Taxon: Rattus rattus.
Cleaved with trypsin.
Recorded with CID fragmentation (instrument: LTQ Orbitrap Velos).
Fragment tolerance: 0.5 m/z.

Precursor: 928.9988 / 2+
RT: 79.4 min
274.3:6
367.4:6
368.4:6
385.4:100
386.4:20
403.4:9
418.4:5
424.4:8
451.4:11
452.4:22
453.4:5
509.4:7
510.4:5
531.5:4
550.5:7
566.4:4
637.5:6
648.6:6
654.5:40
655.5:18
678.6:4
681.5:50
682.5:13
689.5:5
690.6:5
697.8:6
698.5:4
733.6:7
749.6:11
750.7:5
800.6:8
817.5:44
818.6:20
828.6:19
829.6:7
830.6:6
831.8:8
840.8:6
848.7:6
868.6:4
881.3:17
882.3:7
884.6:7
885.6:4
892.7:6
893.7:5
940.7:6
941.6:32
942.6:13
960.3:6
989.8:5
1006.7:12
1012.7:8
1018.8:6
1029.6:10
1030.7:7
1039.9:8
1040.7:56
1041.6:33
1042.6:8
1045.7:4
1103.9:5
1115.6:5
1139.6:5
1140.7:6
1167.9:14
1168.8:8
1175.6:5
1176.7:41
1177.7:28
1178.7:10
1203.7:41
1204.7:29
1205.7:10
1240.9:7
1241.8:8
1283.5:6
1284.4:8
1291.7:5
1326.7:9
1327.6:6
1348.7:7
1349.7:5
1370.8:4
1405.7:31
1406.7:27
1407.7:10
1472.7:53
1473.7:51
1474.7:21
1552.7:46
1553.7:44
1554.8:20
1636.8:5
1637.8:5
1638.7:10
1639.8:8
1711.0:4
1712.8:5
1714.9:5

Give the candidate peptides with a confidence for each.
{"[+304.2054]-FGGDFLVYPGDPLR": "99%"}

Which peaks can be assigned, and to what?
367.4 [y3-H2O]; 385.4 [y3]; 386.4 [y3 13C]; 424.4 [a1]; 452.4 [b1]; 453.4 [b1 13C]; 509.4 [b2]; 566.4 [b3]; 654.5 [y6]; 655.5 [y6 13C]; 681.5 [b4]; 682.5 [b4 13C]; 817.5 [y7]; 818.6 [y7 13C]; 828.6 [b5]; 829.6 [b5 13C]; 941.6 [b6]; 942.6 [b6 13C]; 1029.6 [y9]; 1030.7 [y9 13C]; 1040.7 [b7]; 1041.6 [b7 13C]; 1176.7 [y10]; 1177.7 [y10 13C]; 1203.7 [b8]; 1204.7 [b8 13C]; 1291.7 [y11]; 1348.7 [y12]; 1349.7 [y12 13C]; 1405.7 [y13]; 1406.7 [y13 13C]; 1472.7 [b11]; 1473.7 [b11 13C]

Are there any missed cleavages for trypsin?
No, none.

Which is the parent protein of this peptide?
tRNA-splicing endonuclease subunit Sen34 (Tsen34, A0ABK0L8H2, Rattus norvegicus), residues 259 to 272.

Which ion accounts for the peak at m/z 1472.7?
m/z 1472.7 represents b11, namely the first 11 residues (FGGDFLVYPGD), charge 1+.